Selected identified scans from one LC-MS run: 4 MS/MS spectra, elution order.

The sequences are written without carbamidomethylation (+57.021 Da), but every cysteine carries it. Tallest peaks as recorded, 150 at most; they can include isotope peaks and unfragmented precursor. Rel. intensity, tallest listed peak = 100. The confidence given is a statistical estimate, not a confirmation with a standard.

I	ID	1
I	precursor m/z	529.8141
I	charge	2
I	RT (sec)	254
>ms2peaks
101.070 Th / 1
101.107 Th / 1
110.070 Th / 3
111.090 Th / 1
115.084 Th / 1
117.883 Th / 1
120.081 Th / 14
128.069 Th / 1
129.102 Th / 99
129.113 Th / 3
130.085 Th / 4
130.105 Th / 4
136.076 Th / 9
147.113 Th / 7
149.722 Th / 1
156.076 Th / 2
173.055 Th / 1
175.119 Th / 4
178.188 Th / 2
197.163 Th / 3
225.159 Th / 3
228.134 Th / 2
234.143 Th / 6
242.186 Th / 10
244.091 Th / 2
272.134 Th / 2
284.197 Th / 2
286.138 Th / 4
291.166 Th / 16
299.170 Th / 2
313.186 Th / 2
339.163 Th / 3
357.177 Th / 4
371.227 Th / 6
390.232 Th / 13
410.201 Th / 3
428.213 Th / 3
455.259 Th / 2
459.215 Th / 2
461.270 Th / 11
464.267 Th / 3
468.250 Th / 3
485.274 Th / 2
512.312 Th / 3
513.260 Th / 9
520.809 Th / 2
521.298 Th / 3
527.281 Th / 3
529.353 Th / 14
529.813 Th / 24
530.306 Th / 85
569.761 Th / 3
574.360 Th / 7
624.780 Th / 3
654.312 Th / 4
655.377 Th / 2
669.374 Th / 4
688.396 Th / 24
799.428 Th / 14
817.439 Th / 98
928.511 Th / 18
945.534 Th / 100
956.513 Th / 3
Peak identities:
945.534 y9
129.102 y1-18
817.439 y8
529.813 p^2+
688.396 y7
928.511 y9-17
291.166 y3
799.428 y8-18
390.232 y4
461.270 y5
242.186 b2
574.360 y6
147.113 y1
234.143 y2
371.227 b3
357.177 int. ENL
130.085 y1-17
130.105 y1-18 M+1
464.267 y9-18^2+
521.298 p-17^2+
225.159 b2-17
428.213 int. ENLA
339.163 int. ENL-18
468.250 b4-17
299.170 int. NLA
520.809 p-18^2+
244.091 int. EN
485.274 b4
228.134 int. NL
284.197 int. LAV
101.107 K immonium
Top candidate: IKENLAVGSK (99%)
Bond coverage: 9 of 9

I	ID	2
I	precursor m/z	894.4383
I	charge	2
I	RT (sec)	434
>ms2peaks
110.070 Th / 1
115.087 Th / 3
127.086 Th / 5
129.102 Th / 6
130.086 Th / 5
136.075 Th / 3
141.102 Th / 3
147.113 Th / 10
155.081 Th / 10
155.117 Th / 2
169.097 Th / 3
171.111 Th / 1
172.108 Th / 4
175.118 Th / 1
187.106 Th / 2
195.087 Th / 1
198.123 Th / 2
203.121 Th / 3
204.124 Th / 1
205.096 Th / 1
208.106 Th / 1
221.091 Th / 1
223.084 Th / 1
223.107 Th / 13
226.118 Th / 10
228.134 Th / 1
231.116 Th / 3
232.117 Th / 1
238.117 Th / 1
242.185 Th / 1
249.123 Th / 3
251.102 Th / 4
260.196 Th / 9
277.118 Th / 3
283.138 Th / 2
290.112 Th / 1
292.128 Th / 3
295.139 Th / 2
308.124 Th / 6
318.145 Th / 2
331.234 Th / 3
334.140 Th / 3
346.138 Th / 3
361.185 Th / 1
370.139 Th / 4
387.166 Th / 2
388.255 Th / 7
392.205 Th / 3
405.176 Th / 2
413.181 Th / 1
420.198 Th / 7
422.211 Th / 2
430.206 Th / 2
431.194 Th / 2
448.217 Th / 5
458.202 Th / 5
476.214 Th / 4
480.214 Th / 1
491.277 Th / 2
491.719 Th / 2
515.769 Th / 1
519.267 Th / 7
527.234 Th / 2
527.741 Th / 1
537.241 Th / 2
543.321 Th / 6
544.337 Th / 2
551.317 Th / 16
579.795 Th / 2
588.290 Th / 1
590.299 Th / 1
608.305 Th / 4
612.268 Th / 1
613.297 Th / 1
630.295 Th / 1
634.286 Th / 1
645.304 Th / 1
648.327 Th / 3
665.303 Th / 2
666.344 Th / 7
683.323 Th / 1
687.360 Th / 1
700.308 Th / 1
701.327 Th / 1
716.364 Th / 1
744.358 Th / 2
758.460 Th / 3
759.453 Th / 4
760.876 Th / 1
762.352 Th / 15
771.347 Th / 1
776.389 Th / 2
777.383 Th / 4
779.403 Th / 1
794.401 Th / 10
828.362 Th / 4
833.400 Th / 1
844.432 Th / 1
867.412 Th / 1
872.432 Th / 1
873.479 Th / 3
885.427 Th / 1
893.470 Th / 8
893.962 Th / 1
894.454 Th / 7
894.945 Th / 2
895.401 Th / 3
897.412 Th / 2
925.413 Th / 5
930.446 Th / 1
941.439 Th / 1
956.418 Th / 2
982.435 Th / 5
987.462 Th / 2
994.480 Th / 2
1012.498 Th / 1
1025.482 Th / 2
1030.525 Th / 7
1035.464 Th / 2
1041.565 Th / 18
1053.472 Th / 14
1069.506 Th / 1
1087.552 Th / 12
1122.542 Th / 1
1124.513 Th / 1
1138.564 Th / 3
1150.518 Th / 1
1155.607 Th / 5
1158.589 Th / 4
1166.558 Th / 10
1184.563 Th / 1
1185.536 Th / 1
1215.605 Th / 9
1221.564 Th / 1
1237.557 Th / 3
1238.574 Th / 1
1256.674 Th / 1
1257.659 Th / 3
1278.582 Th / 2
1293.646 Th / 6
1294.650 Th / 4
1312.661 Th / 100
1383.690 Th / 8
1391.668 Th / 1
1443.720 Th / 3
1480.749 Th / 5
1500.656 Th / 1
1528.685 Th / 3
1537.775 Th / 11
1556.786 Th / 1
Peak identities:
1312.661 y13
551.317 y5
223.107 a2
1087.552 y10
1537.775 y16
155.081 int. GP
794.401 y7
147.113 y1
226.118 int. GPA
1215.605 y12
260.196 y2
1383.690 y14
519.267 int. PGAGHV
388.255 y4
420.198 int. PGAGH
1030.525 y9
666.344 y6
129.102 y1-18
308.124 b3
1480.749 y15
458.202 b5-18
127.086 int. GP-28
130.086 y1-17
448.217 a5
476.214 b5
1158.589 y11
251.102 b2
777.383 y7-17
608.305 y12^2+
169.097 int. PA
648.327 y6-18
1528.685 b16
136.075 Y immonium
292.128 int. YGA
331.234 y3
141.102 int. PA-28
1237.557 b13
405.176 b4
318.145 int. YGP
579.795 y11^2+
283.138 int. PGAG
422.211 int. GHVQ
387.166 b4-18
994.480 b11
776.389 y7-18
1122.542 b12
290.112 b3-18
221.091 int. YG
242.185 y2-18
195.087 int. GH
701.327 b8
515.769 y9^2+
885.427 p-18^2+
110.070 H immonium
760.876 y16-17^2+
228.134 int. VQ
Top candidate: SYGPAPGAGHVQDYGALK (99%)
Bond coverage: 15 of 17

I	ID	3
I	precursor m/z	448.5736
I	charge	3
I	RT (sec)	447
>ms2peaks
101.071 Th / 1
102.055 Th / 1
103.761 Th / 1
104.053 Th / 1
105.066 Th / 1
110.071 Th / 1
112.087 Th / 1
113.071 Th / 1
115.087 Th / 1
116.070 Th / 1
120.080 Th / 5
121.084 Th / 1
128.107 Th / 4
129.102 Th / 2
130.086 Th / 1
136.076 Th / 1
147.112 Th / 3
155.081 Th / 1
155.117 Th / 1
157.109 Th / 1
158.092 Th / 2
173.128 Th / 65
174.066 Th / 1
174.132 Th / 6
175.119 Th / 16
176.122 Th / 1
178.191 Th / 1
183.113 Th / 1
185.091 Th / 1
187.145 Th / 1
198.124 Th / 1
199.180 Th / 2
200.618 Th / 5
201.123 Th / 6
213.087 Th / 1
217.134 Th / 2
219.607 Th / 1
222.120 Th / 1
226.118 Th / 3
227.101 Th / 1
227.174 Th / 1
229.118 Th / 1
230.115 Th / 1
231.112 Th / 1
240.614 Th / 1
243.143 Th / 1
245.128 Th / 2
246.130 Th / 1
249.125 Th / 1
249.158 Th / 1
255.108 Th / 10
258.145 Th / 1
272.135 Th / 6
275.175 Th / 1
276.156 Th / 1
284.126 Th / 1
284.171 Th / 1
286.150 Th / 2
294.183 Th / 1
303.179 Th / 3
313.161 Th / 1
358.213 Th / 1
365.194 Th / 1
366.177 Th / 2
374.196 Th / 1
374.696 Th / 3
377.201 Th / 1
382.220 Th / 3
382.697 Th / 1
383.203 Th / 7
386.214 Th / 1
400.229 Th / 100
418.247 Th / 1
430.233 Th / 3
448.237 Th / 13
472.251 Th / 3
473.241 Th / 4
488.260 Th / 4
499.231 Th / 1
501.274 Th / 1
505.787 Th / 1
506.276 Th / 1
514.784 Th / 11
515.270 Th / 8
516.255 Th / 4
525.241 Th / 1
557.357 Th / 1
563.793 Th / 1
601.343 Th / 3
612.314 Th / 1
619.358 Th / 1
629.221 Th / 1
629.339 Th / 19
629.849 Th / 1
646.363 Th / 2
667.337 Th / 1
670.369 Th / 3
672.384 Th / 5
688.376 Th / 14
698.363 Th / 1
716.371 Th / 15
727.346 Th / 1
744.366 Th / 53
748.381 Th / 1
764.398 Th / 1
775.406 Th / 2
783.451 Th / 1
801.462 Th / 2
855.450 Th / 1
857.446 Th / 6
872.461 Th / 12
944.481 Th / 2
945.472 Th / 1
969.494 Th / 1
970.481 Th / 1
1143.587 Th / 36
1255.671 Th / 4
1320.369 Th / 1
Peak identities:
400.229 y3
173.128 a2
1143.587 y9
175.119 y1
716.371 b6
688.376 a6
872.461 y7
514.784 y8^2+
383.203 y3-17
174.132 a2 M+1
201.123 b2
272.135 int. DR
200.618 y3^2+
120.080 F immonium
473.241 int. PFID
516.255 int. DRPF
472.251 b4
303.179 y2
382.220 y3-18
226.118 int. PQ
286.150 y2-17
245.128 int. PF
775.406 y6
217.134 int. PF-28
944.481 b8
158.092 y1-17
176.122 y1 M+1
157.109 y1-18
112.087 R-17 immonium
213.087 int. DP
506.276 y8-17^2+
358.213 int. PFI
698.363 b6-18
121.084 F immonium M+1
229.118 int. ID
249.125 y4-18^2+
198.124 int. PQ-28
185.091 int. DP-28
246.130 int. PF M+1
101.071 Q immonium
183.113 b2-18
Top candidate: SIDRPFIDPQR (99%)
Bond coverage: 8 of 10

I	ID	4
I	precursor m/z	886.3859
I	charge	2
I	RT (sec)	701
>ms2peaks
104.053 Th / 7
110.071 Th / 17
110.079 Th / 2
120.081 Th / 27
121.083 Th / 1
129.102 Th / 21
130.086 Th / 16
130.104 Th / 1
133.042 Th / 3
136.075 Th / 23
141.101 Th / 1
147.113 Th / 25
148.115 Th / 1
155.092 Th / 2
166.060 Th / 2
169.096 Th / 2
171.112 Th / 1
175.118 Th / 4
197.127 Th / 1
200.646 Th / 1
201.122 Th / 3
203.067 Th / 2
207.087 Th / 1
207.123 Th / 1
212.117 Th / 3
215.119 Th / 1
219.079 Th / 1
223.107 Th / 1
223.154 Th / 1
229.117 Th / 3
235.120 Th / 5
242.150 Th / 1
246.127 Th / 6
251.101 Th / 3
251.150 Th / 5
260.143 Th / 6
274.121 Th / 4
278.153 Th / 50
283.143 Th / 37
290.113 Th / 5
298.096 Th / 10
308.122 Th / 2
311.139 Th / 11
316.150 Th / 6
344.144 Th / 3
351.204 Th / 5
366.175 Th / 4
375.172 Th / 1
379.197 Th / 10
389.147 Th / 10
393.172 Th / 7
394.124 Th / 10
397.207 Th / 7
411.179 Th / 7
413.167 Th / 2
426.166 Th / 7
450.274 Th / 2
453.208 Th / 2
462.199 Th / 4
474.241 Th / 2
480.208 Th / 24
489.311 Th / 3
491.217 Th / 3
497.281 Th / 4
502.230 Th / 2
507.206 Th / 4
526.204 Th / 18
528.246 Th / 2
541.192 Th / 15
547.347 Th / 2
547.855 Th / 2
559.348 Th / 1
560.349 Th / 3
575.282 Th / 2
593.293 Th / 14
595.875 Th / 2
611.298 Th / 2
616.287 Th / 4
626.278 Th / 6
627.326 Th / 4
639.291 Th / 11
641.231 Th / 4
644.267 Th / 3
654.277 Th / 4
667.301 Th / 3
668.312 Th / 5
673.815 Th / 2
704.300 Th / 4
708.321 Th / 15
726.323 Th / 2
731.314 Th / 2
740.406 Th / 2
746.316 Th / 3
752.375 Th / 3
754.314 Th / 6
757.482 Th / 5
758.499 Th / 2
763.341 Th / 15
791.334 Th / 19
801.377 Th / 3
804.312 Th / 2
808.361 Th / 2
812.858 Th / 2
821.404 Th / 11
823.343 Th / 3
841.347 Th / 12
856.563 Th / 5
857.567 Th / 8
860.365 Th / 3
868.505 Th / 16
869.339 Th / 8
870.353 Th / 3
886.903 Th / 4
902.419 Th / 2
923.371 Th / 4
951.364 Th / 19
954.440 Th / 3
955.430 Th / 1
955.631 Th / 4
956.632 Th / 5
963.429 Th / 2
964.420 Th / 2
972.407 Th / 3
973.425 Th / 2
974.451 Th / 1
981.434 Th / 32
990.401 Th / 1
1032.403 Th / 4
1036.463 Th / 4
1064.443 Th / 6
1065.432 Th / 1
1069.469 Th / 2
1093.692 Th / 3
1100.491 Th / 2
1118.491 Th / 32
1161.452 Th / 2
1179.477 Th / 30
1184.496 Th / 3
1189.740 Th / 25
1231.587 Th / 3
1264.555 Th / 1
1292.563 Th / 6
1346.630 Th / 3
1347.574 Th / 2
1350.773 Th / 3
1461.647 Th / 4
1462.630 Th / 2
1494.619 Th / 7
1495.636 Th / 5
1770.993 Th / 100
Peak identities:
278.153 y2
283.143 a2
981.434 y8
1118.491 y9
1179.477 b9
120.081 F immonium
147.113 y1
480.208 y4
136.075 Y immonium
129.102 y1-18
951.364 b7
791.334 b6
526.204 int. DLHC
110.071 H immonium
130.086 y1-17
541.192 b4
708.321 y6
763.341 a6
593.293 y5
821.404 y7
311.139 b2
389.147 int. CID
394.124 int. YDD
298.096 int. HC
426.166 b3
104.053 M immonium
1494.619 b12
411.179 int. LHC
246.127 int. CI-28
1292.563 b10
260.143 y2-18
1064.443 b8
626.278 a5
316.150 int. DIS
251.150 int. LH
616.287 y10^2+
923.371 a7
274.121 int. CI
462.199 y4-18
366.175 int. DLH
1461.647 y12
654.277 b5
507.206 int. YDDL
1231.587 y10
201.122 int. IS
229.117 int. DL
344.144 int. DDL
133.042 C(cam) immonium
491.217 y8^2+
502.230 int. CIDI
964.420 y8-17
963.429 y8-18
812.858 y13^2+
731.314 y12^2+
1100.491 y9-18
575.282 y5-18
673.815 y11^2+
203.067 int. SD
1161.452 b9-18
223.154 int. LH-28
130.104 y1-18 M+1
375.172 y3-18
1264.555 a10
148.115 y1 M+1
121.083 F immonium M+1
Top candidate: FYDDLHCIDISDMK (99%)
Bond coverage: 12 of 13

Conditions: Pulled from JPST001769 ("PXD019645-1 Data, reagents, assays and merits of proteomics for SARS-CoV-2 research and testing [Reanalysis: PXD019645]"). Peptides were produced with trypsin as the protease. Spectra from Orbitrap Fusion Lumos.